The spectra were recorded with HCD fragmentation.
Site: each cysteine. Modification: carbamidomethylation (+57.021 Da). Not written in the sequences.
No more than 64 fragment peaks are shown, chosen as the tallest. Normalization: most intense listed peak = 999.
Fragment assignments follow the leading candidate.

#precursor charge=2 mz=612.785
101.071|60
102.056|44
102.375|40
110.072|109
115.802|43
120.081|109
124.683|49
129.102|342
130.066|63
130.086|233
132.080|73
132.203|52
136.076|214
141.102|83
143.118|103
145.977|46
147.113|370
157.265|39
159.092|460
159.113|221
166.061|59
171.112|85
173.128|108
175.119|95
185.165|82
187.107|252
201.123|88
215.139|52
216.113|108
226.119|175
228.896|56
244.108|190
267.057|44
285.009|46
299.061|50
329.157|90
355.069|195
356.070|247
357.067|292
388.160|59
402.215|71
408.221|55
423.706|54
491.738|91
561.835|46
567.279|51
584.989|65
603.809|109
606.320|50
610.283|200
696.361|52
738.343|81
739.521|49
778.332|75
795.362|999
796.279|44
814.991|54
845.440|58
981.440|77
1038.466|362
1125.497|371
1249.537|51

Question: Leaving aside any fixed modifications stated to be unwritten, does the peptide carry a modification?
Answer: No, there is none to report.

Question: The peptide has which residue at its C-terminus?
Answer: That is lysine (K).

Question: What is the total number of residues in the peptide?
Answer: 11 residues long.

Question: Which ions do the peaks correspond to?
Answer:
* 101.07 = imm(Q)
* 120.08 = imm(F)
* 129.10 = y1-H2O+
* 130.09 = y1-NH3+
* 147.11 = y1+
* 159.09 = imm(W)
* 159.11 = a2+
* 187.11 = b2+
* 216.11 = internal GW-CO
* 226.12 = b3-H2O+
* 244.11 = internal GW
* 388.16 = internal SGWG
* 408.22 = y3+
* 610.28 = y5+
* 738.34 = y6+
* 778.33 = y7-NH3+
* 795.36 = y7+
* 981.44 = y8+
* 1038.47 = y9+
* 1125.50 = y10+

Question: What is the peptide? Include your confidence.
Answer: VSGWGQSDNFK
Reliability: 99%

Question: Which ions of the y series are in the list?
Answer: y1, y3, y5, y6, y7, y8, y9 and y10.